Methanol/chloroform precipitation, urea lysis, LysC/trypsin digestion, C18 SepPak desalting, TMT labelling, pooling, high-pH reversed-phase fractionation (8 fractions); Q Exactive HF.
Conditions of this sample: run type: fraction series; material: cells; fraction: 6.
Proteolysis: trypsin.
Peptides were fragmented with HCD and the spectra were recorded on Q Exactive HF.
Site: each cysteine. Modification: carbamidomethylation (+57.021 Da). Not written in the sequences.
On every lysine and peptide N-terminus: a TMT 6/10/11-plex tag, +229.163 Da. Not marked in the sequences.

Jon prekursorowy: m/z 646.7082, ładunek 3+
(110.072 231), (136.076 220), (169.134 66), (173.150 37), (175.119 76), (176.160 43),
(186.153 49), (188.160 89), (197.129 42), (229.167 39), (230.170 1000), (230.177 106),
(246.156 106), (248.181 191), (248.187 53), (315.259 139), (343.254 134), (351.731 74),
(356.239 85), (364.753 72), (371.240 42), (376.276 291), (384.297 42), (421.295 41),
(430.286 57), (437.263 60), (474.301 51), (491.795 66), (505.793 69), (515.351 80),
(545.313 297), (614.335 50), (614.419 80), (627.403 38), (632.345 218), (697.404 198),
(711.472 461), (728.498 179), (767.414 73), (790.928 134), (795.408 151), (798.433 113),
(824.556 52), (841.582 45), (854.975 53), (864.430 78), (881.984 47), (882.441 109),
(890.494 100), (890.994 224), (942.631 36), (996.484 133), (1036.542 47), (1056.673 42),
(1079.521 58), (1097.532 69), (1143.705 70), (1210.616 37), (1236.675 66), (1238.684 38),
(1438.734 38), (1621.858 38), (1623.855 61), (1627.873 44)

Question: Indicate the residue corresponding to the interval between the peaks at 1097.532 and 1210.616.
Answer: The observed gap, 113.084, agrees with the residue mass of leucine or isoleucine (L/I), 113.084.

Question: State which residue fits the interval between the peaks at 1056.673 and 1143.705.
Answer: The spacing comes out at 87.032. That corresponds to serine (S), residue mass 87.032.

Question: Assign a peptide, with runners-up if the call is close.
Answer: LSDSYSNTLPVRK
Match probability: 0.99
Next best: n/a

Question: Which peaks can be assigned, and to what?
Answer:
136.076  imm(Y)
169.134  internal-PV-CO
197.129  internal-PV
230.170  intact tag
315.259  a1
343.254  b1
356.239  y4-NH3++
364.753  y4++
376.276  y1
421.295  y5++
430.286  b2
515.351  y2-NH3
545.313  b3
614.335  b4-H2O
614.419  y3-NH3
632.345  b4
697.404  y10++
711.472  y4-NH3
728.498  y4
767.414  a5
795.408  b5
798.433  y12++
824.556  y5-NH3
841.582  y5
864.430  b6-H2O
882.441  b6
942.631  y6
996.484  b7
1056.673  y7
1079.521  b8-H2O
1097.532  b8
1143.705  y8
1210.616  b9

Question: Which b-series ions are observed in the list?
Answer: b1, b2, b3, b4, b5, b6, b7, b8 and b9.

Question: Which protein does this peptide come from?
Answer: BAR/IMD domain-containing adapter protein 2 (BAIAP2, Q9UQB8), residues 333 to 345.

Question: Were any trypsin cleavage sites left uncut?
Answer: Missed after R12; count 1.

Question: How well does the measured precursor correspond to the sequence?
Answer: theoretical_mz=646.7069; error=+2.1 ppm.